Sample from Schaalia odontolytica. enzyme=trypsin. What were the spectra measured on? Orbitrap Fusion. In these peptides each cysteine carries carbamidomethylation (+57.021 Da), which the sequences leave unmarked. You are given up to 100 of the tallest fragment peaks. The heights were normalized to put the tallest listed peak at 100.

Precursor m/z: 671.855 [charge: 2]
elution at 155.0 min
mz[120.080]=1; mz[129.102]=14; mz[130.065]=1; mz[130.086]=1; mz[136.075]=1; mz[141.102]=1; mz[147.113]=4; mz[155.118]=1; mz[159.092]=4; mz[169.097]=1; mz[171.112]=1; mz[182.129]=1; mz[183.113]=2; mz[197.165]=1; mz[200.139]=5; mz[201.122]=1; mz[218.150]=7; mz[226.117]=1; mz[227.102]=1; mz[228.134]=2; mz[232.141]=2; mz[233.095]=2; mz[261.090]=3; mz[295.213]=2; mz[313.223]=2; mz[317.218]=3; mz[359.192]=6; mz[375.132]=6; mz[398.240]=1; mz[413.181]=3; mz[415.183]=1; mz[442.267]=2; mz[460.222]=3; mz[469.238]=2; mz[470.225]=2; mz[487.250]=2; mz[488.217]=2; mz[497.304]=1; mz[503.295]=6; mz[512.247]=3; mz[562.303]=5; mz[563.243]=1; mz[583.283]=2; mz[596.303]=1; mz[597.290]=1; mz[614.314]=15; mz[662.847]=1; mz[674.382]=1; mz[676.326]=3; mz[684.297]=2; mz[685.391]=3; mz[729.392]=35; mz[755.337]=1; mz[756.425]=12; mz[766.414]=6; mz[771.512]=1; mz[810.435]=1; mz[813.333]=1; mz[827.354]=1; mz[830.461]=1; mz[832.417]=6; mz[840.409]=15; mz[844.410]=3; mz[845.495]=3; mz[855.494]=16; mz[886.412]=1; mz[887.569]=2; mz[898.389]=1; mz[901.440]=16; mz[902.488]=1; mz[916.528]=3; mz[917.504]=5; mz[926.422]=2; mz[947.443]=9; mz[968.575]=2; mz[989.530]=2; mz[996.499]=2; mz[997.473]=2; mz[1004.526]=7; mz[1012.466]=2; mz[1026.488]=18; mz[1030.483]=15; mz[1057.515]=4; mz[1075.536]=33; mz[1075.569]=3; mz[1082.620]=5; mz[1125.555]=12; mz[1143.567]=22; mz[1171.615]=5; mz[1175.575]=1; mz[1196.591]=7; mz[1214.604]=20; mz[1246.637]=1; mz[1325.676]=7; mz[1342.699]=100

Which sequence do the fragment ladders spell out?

With a charge of 2+, the precursor at m/z 671.855 amounts to 1341.695 Da as a neutral molecule.

From a start of water plus a proton (19.018), the y ions read from the C-terminal end:
y1 147.113: +128.095 = K
y2 218.150: +71.037 = A
y3 317.218: +99.068 = V
y4 503.295: +186.077 = W
y6 729.392: +226.097 = a gap consistent with E + P
y8 901.440: +172.048 = a gap consistent with D + G
y9 1030.483: +129.043 = E
y10 1143.567: +113.084 = L/I
y11 1214.604: +71.037 = A
MH+ exceeds the last y ion by 128.10, corresponding to K

b ions read from the N-terminal end; the starting point is a proton (1.007):
b2 200.139: +199.132 = a gap consistent with A + K
b3 313.223: +113.084 = L/I
b4 442.267: +129.044 = E
b6 614.314: +172.047 = a gap consistent with D + G
b8 840.409: +226.095 = a gap consistent with E + P
b9 1026.488: +186.079 = W
b10 1125.555: +99.067 = V
b11 1196.591: +71.036 = A
What remains between the final b ion and the whole peptide (MH+, less water)? 128.10 = K

From these steps alone: KALE<172.047><226.095>WVAK. L is written for L/I.

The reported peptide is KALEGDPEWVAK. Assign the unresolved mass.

172.047 = GD (calculated 172.048)
226.095 = PE (calculated 226.095)
Peptide mass: 1341.693 Da (calculated).

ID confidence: near certain
Labelled peaks: 129.102 = y1-18 | 130.086 = y1-17 | 147.113 = y1 | 159.092 = immonium W | 171.112 = internal VA | 182.129 = b2-18 | 183.113 = b2-17 | 200.139 = b2 | 201.122 = y2-17 | 218.150 = y2 | 227.102 = internal PE | 295.213 = b3-18 | 313.223 = b3 | 317.218 = y3 | 413.181 = internal PEW | 415.183 = internal LEGD | 442.267 = b4 | 503.295 = y4 | 512.247 = internal PEWV | 583.283 = internal PEWVA | 596.303 = b6-18 | 597.290 = b6-17 | 614.314 = b6 | 662.847 = precursor-18^2 | 729.392 = y6 | 840.409 = b8 | 901.440 = y8 | 1012.466 = y9-18 | 1026.488 = b9 | 1030.483 = y9 | 1125.555 = b10 | 1143.567 = y10 | 1196.591 = b11 | 1214.604 = y11 | 1342.699 = precursor